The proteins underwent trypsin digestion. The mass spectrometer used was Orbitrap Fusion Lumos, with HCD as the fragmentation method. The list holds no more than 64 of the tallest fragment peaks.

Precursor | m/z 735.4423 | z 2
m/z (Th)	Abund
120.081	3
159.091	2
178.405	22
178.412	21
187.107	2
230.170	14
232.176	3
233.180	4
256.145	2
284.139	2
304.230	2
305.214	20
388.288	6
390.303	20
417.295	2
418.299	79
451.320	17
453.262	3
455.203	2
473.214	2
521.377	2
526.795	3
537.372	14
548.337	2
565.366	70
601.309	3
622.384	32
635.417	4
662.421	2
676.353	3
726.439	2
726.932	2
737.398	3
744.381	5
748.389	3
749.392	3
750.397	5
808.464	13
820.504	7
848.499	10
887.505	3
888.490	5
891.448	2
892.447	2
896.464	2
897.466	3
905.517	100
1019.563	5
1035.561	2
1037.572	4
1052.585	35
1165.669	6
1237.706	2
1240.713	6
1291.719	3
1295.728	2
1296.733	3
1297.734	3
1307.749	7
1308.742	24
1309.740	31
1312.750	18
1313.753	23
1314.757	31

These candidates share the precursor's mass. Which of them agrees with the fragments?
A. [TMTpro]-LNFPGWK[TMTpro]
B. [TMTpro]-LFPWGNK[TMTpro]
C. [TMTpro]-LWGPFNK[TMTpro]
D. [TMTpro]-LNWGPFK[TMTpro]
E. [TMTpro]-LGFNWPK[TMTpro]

Result: B, [TMTpro]-LFPWGNK[TMTpro]. Matches (b and y ions) = 5 for A, 12 for B, 7 for C, 5 for D and 7 for E.

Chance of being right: 0.99
Peak assignments:
ion	m/z
immonium F	120.081
immonium W	159.091
int PW-CO	256.145
int PW	284.139
intact tag	305.214
a1	390.303
b1	418.299
y1	451.320
y5++	453.262
int PWGN	455.203
y6++	526.795
a2	537.372
y2-NH3	548.337
b2	565.366
y3	622.384
b3	662.421
p-H2O++	726.439
p-NH3++	726.932
y4	808.464
a4	820.504
b4	848.499
b5-H2O	887.505
y5-NH3	888.490
b5	905.517
b6	1019.563
y6-NH3	1035.561
y6	1052.585